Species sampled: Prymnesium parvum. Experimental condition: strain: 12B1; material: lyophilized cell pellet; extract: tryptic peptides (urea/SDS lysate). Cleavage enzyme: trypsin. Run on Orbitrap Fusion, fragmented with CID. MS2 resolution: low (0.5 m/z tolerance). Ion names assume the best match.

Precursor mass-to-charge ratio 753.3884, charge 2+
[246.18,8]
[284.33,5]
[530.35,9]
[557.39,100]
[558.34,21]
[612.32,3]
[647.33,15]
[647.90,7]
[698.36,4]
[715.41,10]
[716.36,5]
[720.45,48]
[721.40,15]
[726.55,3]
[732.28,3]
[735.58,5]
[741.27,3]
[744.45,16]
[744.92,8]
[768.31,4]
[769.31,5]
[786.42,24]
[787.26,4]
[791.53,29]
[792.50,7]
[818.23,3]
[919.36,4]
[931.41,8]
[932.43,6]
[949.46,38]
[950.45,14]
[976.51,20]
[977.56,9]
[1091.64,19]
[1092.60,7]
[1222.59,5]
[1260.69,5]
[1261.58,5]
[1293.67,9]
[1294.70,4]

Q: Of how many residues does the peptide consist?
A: It contains 14 residues.

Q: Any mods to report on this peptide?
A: No, nothing to report.

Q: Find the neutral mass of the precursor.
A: 1504.762 Da, found by subtracting 1.00728 from the m/z and multiplying the difference by 2.

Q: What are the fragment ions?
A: y2 +AR (246.18); y5 +PTI (557.39); y6 +Y (720.45); y7 +A (791.53); y9 +GQ (976.51); y10 +D (1091.64); y11 +M (1222.59); y12 +A (1293.67); y12++ (647.33); b3 +LVA (284.33); b5 +MD (530.35); b7 +GQ (715.41); b8 +A (786.42); b9 +Y (949.46); b12 +PTI (1260.69); b7-NH3 (698.36); b8-H2O (768.31); b8-NH3 (769.31); b9-H2O (931.41); precursor-H2O++ (744.45); y5 M+1 (558.34); b7 M+1 (716.36); y6 M+1 (721.40); b8 M+1 (787.26); y7 M+1 (792.50); b9 M+1 (950.45); y9 M+1 (977.56); y10 M+1 (1092.60); b12 M+1 (1261.58); y12 M+1 (1294.70)

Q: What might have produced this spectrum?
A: LVAMDGQAYPTIAR
Match probability: 99%

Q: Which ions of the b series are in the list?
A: b3, b5, b7, b8, b9 and b12.